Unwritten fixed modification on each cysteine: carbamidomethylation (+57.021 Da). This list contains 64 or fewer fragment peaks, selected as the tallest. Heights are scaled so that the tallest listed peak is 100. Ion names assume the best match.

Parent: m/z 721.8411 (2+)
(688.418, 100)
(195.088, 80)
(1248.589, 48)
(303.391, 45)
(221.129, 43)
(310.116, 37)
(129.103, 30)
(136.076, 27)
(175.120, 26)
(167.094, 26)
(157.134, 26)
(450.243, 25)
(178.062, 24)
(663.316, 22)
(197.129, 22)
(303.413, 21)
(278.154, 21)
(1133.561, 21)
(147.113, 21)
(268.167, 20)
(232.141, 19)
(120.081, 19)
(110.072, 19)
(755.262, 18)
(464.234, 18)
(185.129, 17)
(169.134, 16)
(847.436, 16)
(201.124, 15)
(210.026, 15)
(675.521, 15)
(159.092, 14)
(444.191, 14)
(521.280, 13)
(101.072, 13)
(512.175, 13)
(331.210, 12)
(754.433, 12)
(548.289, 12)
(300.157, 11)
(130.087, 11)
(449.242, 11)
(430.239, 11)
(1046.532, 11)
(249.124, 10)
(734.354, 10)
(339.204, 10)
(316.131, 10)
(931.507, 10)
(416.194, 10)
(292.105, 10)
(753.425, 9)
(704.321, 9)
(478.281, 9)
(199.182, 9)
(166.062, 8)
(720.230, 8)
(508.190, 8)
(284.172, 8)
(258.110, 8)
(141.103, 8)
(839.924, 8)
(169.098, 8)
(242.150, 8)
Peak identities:
175.120,y1 +R
232.141,y2 +G
331.210,y3 +V
478.281,y4 +F
688.418,y6 +PI
931.507,y8 +QD
1046.532,y9 +D
1133.561,y10 +S
1248.589,y11 +D
195.088,b2 +GH
310.116,b3 +D
512.175,b5 +SD
755.262,b7 +QD
292.105,b3-H2O
167.094,a2
101.072,immonium Q
110.072,immonium H
120.081,immonium F
Proposed sequence: GHDSDQDPIFVGR
ID confidence: high
Formula: C61H91N19O22 | Calculated monoisotopic mass: 1441.6586 Da | Mass error: +6.3 ppm | Matched intensity: 40% | Bonds covered: 9 of 12 | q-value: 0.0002 | Protein's organism: Drosophila melanogaster | Termini: one end was not made by the enzyme | Residues whose order the peaks leave open: G1-H2, Q6-D7, P8-I9

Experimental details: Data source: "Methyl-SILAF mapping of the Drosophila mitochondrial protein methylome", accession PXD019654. Organism: Drosophila melanogaster. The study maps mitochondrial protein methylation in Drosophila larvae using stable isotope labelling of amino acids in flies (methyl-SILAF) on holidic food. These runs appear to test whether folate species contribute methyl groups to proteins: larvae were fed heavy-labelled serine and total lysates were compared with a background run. The proteins were cleaved with trypsin. MS/MS fragmentation: HCD.